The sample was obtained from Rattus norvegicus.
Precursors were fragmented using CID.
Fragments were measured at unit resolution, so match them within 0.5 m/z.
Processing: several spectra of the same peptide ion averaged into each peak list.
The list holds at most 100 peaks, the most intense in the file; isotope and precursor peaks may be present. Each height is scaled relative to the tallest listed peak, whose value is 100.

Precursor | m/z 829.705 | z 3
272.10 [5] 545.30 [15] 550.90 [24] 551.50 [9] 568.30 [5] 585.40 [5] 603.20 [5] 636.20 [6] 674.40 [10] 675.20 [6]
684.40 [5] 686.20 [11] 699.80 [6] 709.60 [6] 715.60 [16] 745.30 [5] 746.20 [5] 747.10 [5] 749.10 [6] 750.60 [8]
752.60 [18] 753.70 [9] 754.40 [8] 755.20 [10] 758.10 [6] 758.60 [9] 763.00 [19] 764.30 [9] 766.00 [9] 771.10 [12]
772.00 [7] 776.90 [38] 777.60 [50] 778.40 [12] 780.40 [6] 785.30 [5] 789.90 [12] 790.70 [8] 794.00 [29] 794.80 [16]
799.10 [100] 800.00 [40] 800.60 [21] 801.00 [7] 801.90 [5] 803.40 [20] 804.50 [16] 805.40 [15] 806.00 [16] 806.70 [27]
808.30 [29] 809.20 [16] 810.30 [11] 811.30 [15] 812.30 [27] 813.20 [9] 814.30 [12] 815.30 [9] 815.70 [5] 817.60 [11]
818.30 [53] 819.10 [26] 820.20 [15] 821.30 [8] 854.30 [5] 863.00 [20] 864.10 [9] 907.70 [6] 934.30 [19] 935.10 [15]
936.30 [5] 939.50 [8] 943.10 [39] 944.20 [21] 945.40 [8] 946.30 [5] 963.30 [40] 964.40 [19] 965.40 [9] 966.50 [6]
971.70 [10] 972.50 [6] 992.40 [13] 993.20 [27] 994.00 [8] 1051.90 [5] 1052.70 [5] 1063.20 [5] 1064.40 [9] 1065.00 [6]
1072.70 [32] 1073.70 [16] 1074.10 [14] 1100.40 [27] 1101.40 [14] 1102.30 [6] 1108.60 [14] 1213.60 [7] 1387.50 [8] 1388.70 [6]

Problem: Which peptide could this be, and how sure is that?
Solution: ASGQC[Carbamidomethyl]VC[Carbamidomethyl]KPGATGLHC[Carbamidomethyl]EEC[Carbamidomethyl]LPR
Match probability: 0.99

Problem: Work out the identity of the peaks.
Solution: 272.10 is y2, 545.30 is y4, 674.40 is y5, 803.40 is y6, 963.30 is y7, 1100.40 is y8, 550.90 is y8 2+, 1213.60 is y9, 686.20 is y11 2+, 750.60 is y13 2+, 799.10 is y14 2+, 863.00 is y15 2+, 943.10 is y16 2+, 992.40 is y17 2+, 1072.70 is y18 2+, 715.60 is y18 3+, 776.90 is y20 3+, 603.20 is b6, 1387.50 is b14, 763.00 is b15 2+, 971.70 is b18 2+, 1051.90 is b19 2+, 1108.60 is b20 2+, 785.30 is y6-H2O, 745.30 is b7-H2O, 964.40 is y7 isotope, 1101.40 is y8 isotope, 1388.70 is b14 isotope

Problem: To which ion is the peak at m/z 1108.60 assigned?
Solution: The peak at m/z 1108.60 is b20 2+: the first 20 residues (ASGQCVCKPGATGLHCEECL), charge 2+.